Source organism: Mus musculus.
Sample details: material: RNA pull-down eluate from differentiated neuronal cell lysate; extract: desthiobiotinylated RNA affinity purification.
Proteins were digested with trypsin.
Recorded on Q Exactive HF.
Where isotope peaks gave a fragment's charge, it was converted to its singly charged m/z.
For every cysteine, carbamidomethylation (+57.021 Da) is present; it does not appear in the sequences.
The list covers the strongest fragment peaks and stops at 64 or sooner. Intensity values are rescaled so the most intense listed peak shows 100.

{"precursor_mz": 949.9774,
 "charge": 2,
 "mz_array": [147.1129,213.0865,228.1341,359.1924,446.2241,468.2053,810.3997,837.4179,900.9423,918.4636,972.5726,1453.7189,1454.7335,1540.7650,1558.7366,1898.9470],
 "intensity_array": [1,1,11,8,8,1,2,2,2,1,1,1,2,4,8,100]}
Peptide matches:
  VQISDTGQFLGSVVSPDK plus a sodium ion in place of a proton (+21.982 Da), site not determined (40%)
  another sequence or form (60%)
Peak assignments:
| m/z | ion |
|---|---|
| 147.1129 | y1 |
| 228.1341 | b2 |
| 359.1924 | y3 |
| 446.2241 | y4 |
| 1453.7189 | b14 |
| 1540.7650 | b15 |
| 1558.7366 | y15 |
| 1898.9470 | precursor |